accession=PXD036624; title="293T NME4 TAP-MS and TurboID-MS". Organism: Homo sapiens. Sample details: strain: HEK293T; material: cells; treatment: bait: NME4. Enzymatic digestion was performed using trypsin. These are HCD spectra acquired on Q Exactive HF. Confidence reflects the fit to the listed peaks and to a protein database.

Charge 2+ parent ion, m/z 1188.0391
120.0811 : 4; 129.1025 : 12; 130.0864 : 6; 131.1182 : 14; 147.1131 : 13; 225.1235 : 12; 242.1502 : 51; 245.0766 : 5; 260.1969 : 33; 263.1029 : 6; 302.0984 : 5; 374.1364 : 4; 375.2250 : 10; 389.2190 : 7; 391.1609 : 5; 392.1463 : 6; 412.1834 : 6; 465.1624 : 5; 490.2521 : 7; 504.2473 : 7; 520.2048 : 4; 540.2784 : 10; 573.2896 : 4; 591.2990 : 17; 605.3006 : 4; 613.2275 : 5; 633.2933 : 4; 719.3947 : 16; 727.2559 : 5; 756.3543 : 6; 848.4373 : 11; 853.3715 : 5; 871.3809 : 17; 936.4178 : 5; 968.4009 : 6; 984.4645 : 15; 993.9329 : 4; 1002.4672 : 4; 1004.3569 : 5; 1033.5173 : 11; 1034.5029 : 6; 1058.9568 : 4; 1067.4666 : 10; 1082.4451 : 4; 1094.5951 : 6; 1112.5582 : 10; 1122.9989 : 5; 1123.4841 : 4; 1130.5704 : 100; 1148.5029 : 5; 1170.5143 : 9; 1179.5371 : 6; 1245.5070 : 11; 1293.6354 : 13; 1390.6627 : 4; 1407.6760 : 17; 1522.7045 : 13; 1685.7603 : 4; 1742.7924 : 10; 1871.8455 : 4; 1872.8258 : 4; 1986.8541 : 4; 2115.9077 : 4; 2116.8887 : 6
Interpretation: IQFDEGYDNYPGQEKTDDLK (confidence 0.99)
PTMs: none
Chemical formula: C104H151N25O39
Calculated monoisotopic mass: 2374.0601 Da
Mass error: +1.5 ppm
Cleavages seen: 17 of 19
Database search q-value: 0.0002
Source protein: Small ribosomal subunit protein mS31 (MRPS31, Q92665)
Position in protein: 226-245
Neutral mass: 2374.064 Da
Peak identities: 1130.5704 [y10], 242.1502 [b2], 260.1969 [y2], 591.2990 [y5], 1407.6760 [y12], 719.3947 [y6], 147.1131 [y1], 1522.7045 [y13], 1293.6354 [y11], 129.1025 [y1-H2O], 225.1235 [b2-NH3], 1033.5173 [y9], 848.4373 [y7], 1245.5070 [b10], 1112.5582 [y10-H2O], 1742.7924 [y15], 1067.4666 [y18²⁺], 375.2250 [y3], 540.2784 [internal-PGQEK], 504.2473 [b4], 490.2521 [y4], 389.2190 [b3], 968.4009 [b8], 392.1463 [internal-FDE], 130.0864 [y1-NH3], 412.1834 [internal-PGQE], 2116.8887 [y18-NH3], 263.1029 [internal-FD], 853.3715 [b7], 245.0766 [internal-DE], 391.1609 [internal-QFD], 302.0984 [internal-DEG], 936.4178 [y16²⁺], 465.1624 [internal-DEGY], 633.2933 [b5], 374.1364 [internal-FDE-H2O], 1390.6627 [y12-NH3], 1685.7603 [y14], 1058.9568 [y18-NH3²⁺], 520.2048 [internal-QFDE], 120.0811 [imm F], 1082.4451 [b9], 993.9329 [y17²⁺], 573.2896 [y5-H2O], 1871.8455 [y16], 1986.8541 [y17]